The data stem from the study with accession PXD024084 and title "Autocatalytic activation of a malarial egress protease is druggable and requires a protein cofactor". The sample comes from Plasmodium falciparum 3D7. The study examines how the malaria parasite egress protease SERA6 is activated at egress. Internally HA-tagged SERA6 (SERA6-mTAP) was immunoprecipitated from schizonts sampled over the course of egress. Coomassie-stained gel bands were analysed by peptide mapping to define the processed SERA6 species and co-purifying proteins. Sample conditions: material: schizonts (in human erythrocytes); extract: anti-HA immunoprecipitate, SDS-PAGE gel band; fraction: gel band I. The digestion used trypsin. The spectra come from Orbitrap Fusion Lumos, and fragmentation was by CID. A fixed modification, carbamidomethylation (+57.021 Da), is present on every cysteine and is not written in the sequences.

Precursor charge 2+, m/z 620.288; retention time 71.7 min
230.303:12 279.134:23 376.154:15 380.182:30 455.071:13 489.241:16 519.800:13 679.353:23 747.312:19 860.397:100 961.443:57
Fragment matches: y2 at 279.134; y3 at 380.182; b6 at 747.312; b7 at 860.397; b8 at 961.443
Matches: {"MVNDTWITPY": "85%"}
Mods: none
Peptide ends: one end was not made by the enzyme